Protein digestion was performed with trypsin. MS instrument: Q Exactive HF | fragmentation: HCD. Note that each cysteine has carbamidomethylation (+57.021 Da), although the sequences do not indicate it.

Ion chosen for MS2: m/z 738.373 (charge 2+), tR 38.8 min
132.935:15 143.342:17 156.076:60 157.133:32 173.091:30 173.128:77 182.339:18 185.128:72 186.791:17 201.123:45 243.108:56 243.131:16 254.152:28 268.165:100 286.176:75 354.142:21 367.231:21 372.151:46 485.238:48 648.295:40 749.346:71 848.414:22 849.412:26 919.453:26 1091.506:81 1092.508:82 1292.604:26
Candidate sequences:
* IATVGDAVTYIESH | high
Formula: C65H102N16O23 | Monoisotopic mass: 1474.7304 Da | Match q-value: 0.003 | Termini: one end was not made by the enzyme
Matched peaks: [(268.165, "b3-H2O"), (1092.508, "y10 13C"), (1091.506, "y10"), (173.128, "internal-TV-CO"), (286.176, "b3"), (185.128, "b2"), (749.346, "y6"), (156.076, "y1"), (243.108, "y2"), (485.238, "y4"), (372.151, "y3"), (201.123, "internal-TV"), (648.295, "y5"), (157.133, "a2"), (173.091, "internal-AT"), (919.453, "y8"), (848.414, "y7"), (354.142, "y3-H2O"), (367.231, "b4-H2O")]